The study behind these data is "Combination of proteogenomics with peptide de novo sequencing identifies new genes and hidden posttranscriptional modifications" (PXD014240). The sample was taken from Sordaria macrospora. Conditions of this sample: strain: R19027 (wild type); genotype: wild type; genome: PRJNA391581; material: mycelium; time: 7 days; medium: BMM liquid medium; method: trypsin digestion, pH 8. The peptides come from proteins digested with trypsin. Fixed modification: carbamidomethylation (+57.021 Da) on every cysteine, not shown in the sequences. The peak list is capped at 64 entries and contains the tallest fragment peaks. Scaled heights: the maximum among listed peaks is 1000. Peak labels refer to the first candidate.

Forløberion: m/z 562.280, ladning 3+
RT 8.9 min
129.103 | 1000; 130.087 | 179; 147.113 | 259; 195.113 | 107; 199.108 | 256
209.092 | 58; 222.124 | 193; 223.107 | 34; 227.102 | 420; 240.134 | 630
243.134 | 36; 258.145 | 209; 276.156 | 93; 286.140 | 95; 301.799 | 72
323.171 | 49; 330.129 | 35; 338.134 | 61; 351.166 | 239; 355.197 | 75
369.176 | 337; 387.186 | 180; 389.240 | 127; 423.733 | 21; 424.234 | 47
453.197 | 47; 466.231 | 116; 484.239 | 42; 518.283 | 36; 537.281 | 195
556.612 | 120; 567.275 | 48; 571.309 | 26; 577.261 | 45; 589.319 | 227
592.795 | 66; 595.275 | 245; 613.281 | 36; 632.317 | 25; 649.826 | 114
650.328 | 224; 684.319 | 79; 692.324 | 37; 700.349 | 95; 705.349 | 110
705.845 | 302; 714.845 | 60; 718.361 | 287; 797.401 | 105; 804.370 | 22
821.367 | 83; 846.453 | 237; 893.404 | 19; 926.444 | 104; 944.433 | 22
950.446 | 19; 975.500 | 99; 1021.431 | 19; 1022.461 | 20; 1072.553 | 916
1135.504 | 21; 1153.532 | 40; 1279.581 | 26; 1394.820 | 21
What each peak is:
147.113 y1
276.156 y2
389.240 y3
518.283 y4
589.319 y5
718.361 y6
846.453 y7
423.733 y7^2
975.500 y8
1072.553 y9
649.826 y11^2
258.145 b2
387.186 b3
484.239 b4
613.281 b5
705.349 b12^2
129.103 y1-H2O
130.087 y1-NH3
571.309 y5-H2O
700.349 y6-H2O
240.134 b2-H2O
369.176 b3-H2O
466.231 b4-H2O
595.275 b5-H2O
692.324 b6-H2O
821.367 b7-H2O
950.446 b8-NH3
199.108 internal EP-CO
209.092 internal EP-H2O
227.102 internal EP
243.134 internal EL
330.129 internal EAE
355.197 internal KEP
453.197 internal EPEP
684.319 internal PEKEAE
Potential peptides: {"EKEPEPEKEAELEK": "almost certain"}
Modified residues: none; Molecular formula: C72H117N17O29; Explained intensity: 74%; Backbone bonds with an ion: 12 of 13; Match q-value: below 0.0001; Source protein: Histone deacetylation protein Rxt3 (SMACR_08128, A0A8S8ZF72); Precursor neutral mass: 1683.818 Da